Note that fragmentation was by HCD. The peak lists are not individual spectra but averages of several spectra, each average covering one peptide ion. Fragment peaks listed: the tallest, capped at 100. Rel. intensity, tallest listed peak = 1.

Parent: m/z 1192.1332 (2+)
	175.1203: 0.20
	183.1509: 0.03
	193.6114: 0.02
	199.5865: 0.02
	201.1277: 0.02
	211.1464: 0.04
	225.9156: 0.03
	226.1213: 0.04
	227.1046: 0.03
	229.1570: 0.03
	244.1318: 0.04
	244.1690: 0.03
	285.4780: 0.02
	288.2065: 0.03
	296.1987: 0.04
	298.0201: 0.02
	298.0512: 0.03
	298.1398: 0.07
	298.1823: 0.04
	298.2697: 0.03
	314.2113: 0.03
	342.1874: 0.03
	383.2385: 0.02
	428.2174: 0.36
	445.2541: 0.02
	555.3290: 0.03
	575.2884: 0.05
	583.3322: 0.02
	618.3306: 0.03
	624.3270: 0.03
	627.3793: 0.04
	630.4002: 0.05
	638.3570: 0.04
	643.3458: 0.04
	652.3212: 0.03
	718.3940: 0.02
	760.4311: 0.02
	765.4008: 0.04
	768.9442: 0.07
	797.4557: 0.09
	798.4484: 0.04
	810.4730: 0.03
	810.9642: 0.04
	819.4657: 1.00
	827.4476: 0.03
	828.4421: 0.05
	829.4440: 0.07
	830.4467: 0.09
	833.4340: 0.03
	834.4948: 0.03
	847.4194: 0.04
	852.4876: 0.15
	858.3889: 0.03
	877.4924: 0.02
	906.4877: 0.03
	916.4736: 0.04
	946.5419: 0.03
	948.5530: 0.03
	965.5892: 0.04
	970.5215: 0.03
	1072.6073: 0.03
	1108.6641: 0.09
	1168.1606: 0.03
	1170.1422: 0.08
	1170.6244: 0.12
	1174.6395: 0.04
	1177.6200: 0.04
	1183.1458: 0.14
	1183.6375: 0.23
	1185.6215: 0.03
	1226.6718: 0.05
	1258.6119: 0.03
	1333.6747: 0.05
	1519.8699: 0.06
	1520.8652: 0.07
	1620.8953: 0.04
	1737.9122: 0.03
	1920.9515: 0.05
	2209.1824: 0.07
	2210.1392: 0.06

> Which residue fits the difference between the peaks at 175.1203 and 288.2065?
The difference is 113.0862, which corresponds to leucine or isoleucine (L/I), residue mass 113.0841.

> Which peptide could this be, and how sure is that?
LSIMWDTPWQPIRESAALLR
Estimated probability: 0.99

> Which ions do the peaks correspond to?
y1 (175.1203); internal-PI-CO (183.1509); b2 (201.1277); internal-PI (211.1464); internal-QP (226.1213); y2 (288.2065); b3-H2O (296.1987); b3 (314.2113); b4 (445.2541); internal-PIRES (583.3322); y11++ (627.3793); y6 (630.4002); y13-NH3++ (760.4311); y13++ (768.9442); y14-H2O++ (810.4730); y14-NH3++ (810.9642); y14++ (819.4657); b7 (847.4194); y10-NH3 (1108.6641); p-H2O++ (1183.1458); p-NH3++ (1183.6375); b10 (1258.6119); y13-NH3 (1519.8699); y13-NH3 M+1 (1520.8652); y14-NH3 (1620.8953); b19 (2209.1824)